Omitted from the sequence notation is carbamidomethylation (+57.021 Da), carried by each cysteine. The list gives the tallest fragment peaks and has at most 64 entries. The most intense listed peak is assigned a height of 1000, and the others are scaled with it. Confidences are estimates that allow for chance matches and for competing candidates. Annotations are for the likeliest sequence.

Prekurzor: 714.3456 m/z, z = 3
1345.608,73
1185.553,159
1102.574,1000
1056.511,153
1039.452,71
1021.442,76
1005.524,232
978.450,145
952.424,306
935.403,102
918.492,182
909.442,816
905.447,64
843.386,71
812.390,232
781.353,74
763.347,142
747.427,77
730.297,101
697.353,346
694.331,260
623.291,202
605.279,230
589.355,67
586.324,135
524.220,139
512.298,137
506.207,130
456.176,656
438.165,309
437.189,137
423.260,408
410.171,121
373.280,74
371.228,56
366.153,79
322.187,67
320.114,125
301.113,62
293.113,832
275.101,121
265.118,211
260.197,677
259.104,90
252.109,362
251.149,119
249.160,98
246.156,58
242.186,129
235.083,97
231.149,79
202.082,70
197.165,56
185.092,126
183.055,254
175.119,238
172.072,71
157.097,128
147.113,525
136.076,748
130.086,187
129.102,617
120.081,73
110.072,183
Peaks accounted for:
- y1 +K, 147.113
- y2 +L, 260.197
- y3 +L, 373.280
- y5 +TD, 589.355
- y7 +SA, 747.427
- y9 +GN, 918.492
- y10 +S, 1005.524
- y11 +P, 1102.574
- b2 +NH, 252.109
- b3 +N, 366.153
- b4 +A, 437.189
- b5 +S, 524.220
- b6 +V, 623.291
- b7 +A, 694.331
- b8 +S, 781.353
- b10 +NG, 952.424
- b11 +S, 1039.452
- y1-H2O, 129.102
- y1-NH3, 130.086
- y2-H2O, 242.186
- y6-NH3++, 322.187
- b2-NH3, 235.083
- b5-H2O, 506.207
- b6-H2O, 605.279
- b8-H2O, 763.347
- b10-NH3, 935.403
- b11-H2O, 1021.442
- int(SP-CO), 157.097
- int(NG), 172.072
- int(SP), 185.092
- int(SN), 202.082
- int(SNG), 259.104
- immonium H, 110.072
Likeliest peptide: NHNASVASNGSPSGNSATDLLK [99%]
Chemical formula: C86H141N29O35
Theoretical neutral mass: 2140.0145 Da
Mass error: +0.2 ppm
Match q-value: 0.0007
Observed mass: 2140.015 Da

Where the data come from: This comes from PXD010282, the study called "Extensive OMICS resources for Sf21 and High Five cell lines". The study covers Spodoptera frugiperda and Trichoplusia ni. Recorded for this sample: strain: Sf21; material: cells; extract: tryptic peptides, high pH reversed-phase prefractionated; method: MaxQuant Andromeda peak list, HCD FTMS. Protease: trypsin. Note that fragments of known charge are reported as if singly charged.